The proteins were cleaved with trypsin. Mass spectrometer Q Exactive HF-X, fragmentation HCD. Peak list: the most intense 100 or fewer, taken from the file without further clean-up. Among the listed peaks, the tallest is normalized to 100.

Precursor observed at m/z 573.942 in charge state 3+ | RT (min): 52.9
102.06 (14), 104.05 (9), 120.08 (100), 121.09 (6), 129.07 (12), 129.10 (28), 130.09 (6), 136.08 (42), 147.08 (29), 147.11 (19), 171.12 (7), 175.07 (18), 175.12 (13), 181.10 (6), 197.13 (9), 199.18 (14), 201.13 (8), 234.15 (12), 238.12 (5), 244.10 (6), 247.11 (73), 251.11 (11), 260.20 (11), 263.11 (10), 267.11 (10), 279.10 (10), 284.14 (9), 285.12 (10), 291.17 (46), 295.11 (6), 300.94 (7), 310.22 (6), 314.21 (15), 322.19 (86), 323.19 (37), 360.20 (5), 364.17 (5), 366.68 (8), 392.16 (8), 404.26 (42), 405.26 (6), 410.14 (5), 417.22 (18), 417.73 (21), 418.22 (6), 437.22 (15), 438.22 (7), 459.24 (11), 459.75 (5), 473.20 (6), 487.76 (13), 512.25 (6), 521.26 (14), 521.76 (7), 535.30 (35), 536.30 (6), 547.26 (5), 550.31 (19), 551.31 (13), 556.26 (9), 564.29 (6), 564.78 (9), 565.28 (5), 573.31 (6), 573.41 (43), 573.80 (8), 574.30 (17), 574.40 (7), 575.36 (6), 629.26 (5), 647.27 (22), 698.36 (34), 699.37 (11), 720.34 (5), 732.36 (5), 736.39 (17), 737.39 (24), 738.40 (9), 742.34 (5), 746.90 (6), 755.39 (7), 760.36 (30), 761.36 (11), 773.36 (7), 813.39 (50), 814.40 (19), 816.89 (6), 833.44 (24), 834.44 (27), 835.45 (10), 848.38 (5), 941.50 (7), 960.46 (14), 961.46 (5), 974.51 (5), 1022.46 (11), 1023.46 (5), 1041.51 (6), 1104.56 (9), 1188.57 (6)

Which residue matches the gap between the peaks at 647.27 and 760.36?
A residue mass of 113.08, that of leucine or isoleucine (L/I), matches the observed gap of 113.09.

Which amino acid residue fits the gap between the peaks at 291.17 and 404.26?
gap=113.09; residue=leucine or isoleucine (L/I); residue mass=113.08

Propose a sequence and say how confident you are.
SSNDKDLFDYMIGSK
Estimated confidence: high, 99%

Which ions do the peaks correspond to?
- 147.11: y1
- 234.15: y2
- 291.17: y3
- 404.26: y4
- 535.30: y5
- 698.36: y6
- 813.39: y7
- 960.46: y8
- 1188.57: y10
- 816.89: y14 2+
- 175.07: b2
- 647.27: b6
- 760.36: b7
- 1022.46: b9
- 129.10: y1-H2O
- 130.09: y1-NH3
- 629.26: b6-H2O
- 742.34: b7-H2O
- 147.08: a2
- 732.36: a7
- 171.12: int(IG)
- 251.11: int(DY-CO)
- 263.11: int(FD)
- 279.10: int(DY)
- 104.05: M immonium
- 120.08: F immonium
- 136.08: Y immonium
- 121.09: F immonium M+1
- 405.26: y4 M+1
- 536.30: y5 M+1
- 699.37: y6 M+1
- 761.36: b7 M+1
- 814.40: y7 M+1
- 961.46: y8 M+1
- 1023.46: b9 M+1

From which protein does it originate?
Sigma 54-interacting transcriptional regulator (MX635_08305, A0AAW8RDW4, Carnobacterium divergens), residues 105 to 119; it is shared, with other genes numbering 1.

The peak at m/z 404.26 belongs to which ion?
The peak at m/z 404.26 comes from y4, that is, the last 4 residues (IGSK), charge 1+.

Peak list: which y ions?
y1, y2, y3, y4, y5, y6, y7, y8, y10 and y14.